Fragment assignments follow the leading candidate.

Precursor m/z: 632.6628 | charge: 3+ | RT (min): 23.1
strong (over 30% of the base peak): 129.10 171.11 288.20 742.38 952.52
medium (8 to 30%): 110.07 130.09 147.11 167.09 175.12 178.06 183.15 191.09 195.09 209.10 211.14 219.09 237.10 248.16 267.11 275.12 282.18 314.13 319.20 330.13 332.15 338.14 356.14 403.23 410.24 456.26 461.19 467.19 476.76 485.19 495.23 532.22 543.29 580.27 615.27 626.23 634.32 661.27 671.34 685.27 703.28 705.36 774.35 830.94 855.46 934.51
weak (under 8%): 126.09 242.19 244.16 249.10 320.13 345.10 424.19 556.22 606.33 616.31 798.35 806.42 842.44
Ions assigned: {"y1 +K": 147.11, "y2 +T": 248.16, "y3 +A": 319.20, "y4 +H": 456.26, "y5 +S": 543.29, "y6 +Q": 671.34, "y7 +A": 742.38, "y8 +L": 855.46, "y9 +P": 952.52, "y9(2+)": 476.76, "b2 +GH": 195.09, "b3 +H": 332.15, "b4 +E": 461.19, "b5 +A": 532.22, "b6 +E": 661.27, "b7 +I": 774.35, "y1-H2O": 129.10, "y1-NH3": 130.09, "y9-H2O": 934.51, "y15-H2O(2+)": 842.44, "b3-H2O": 314.13, "a2": 167.09, "internal-PLA": 282.18, "internal-HEA-H2O": 320.13, "internal-EAE": 330.13, "internal-HEA": 338.14, "internal-PLAQ": 410.24, "internal-AQSH": 424.19, "internal-HEAE": 467.19, "internal-PLAQSH": 634.32, "imm(H)": 110.07, "imm(K(ac)-NH3)": 126.09}
Rank 1: GHHEAEIK(+42.01)PLAQSHATK - 80% / (+42.01)-GHHEAEIKPLAQSHATK - 15%
Same sequence; the site is what is uncertain.
Organism: Homo sapiens; Measured neutral mass: 1894.967 Da

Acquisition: The sample material stems from Homo sapiens. Conditions of this sample: clinical group: histologically normal; time: adult; material: heart; extract: SDS-PAGE gel protein fractionation; method: gel fractionation, LTQ Orbitrap Elite; fraction: 19. Enzyme used for proteolysis: trypsin. The fragments were produced by HCD.